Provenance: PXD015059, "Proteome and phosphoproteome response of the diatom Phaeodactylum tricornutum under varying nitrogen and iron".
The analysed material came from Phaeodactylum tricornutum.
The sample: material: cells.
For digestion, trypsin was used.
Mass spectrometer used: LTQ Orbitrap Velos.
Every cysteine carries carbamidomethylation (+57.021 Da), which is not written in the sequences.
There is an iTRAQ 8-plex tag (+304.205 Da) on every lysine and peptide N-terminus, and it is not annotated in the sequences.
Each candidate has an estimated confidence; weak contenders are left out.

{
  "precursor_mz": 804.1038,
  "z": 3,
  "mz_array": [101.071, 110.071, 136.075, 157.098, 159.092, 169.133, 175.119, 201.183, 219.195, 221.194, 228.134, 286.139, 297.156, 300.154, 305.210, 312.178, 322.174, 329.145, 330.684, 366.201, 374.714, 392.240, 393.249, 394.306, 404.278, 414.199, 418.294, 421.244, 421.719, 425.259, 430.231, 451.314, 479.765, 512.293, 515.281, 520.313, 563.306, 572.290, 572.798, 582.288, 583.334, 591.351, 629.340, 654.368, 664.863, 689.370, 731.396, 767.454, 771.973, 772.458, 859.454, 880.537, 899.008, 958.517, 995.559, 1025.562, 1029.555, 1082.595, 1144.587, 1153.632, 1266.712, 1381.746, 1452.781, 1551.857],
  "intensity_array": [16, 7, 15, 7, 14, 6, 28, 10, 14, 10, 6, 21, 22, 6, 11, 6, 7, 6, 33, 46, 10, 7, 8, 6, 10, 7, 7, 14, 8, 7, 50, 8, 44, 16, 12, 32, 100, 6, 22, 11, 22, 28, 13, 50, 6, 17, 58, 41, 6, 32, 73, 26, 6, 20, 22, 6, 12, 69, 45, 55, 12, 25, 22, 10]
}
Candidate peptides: {"SGNPAQVADLASDLLAASIHR": "99%"}
Modified residues: only the fixed ones
Precursor mass error: -1.0 ppm
Intensity explained: 62%
Backbone bonds with an ion: 18 of 20
Observed mass: 2409.290 Da
Residues whose order the peaks leave open: G2-N3, P4-A5
Annotated peaks:
101.071 → imm(Q)
110.071 → imm(H)
175.119 → y1
228.134 → int QV
286.139 → int VAD
297.156 → int PAQ
300.154 → int ADL
305.210 → intact tag
312.178 → y2
392.240 → b1
414.199 → int QVAD
425.259 → y3
512.293 → y4
563.306 → b3
582.288 → int PAQVAD
583.334 → y5
654.368 → y6
731.396 → b5
767.454 → y7
859.454 → b6
880.537 → y8
958.517 → b7
995.559 → y9
1029.555 → b8
1082.595 → y10
1144.587 → b9
1153.632 → y11
1266.712 → y12
1381.746 → y13
1452.781 → y14
1551.857 → y15